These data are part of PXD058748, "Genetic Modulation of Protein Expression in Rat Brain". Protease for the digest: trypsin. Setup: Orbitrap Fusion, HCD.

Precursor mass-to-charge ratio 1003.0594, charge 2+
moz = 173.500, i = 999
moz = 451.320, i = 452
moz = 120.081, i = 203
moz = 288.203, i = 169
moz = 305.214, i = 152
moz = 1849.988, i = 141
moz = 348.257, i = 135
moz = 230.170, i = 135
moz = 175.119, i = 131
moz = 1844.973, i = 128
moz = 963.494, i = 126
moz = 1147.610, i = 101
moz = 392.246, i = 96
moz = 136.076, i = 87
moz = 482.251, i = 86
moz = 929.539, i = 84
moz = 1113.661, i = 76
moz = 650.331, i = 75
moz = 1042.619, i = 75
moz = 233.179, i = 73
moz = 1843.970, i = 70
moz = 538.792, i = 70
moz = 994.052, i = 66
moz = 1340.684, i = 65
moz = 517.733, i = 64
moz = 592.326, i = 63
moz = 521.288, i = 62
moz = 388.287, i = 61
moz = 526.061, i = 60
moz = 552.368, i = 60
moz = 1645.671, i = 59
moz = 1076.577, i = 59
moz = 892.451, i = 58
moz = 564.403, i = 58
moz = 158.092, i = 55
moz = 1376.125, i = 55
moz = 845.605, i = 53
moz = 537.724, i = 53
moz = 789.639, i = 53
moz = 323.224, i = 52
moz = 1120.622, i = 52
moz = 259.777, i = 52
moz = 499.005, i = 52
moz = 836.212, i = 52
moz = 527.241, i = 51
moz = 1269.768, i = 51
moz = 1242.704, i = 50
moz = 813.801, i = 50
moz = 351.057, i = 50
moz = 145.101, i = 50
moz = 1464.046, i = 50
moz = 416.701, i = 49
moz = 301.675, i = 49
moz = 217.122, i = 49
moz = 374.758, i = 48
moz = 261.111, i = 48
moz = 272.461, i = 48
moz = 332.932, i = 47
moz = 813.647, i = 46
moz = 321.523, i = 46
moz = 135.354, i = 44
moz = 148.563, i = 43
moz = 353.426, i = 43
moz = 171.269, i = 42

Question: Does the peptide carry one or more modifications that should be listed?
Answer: Yes, it is modified: a TMTpro tag on the N-terminus.

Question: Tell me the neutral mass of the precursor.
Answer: In daltons, 2004.104, from (m/z − 1.00728) × 2.

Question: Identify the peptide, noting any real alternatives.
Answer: [+304.2071]-SEELEALASLLQELR
Confidence: 99%

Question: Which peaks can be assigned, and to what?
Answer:
- y1, 175.119
- y2, 288.203
- y8, 929.539
- y9, 1042.619
- y10, 1113.661
- y11, 1242.704
- b1, 392.246
- b2, 521.288
- b3, 650.331
- b5, 892.451
- b6, 963.494
- b7, 1076.577
- b8, 1147.610
- y1-NH3, 158.092
- prec-H2O++, 994.052
- tag ion, 305.214

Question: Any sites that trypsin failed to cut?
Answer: None.

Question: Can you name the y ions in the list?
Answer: y1, y2, y8, y9, y10 and y11.

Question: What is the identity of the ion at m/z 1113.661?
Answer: Peak m/z 1113.661 -> y10: the last 10 residues (ALASLLQELR), charge 1+.

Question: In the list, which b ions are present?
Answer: b1, b2, b3, b5, b6, b7 and b8.